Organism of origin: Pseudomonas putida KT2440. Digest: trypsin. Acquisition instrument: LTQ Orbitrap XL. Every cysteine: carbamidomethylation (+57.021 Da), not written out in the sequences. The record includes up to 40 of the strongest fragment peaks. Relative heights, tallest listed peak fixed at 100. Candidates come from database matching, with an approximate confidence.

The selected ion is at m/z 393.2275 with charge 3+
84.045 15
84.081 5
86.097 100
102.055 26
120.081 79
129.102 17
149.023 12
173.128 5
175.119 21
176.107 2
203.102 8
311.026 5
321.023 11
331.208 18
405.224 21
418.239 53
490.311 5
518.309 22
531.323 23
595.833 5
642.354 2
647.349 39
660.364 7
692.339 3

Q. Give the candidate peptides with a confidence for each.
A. RFTIELSGVR
Probability correct: 99%

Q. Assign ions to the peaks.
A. [(86.097, "Imm-L/I"), (120.081, "Imm-F"), (418.239, "y(4)"), (647.349, "b(5)"), (102.055, "Imm-E"), (531.323, "y(5)"), (518.309, "b(4)"), (405.224, "b(3)"), (175.119, "y(1)"), (331.208, "y(3)"), (84.045, "Imm-E-H2O"), (660.364, "y(6)"), (490.311, "a(4)"), (642.354, "y(6)-H2O")]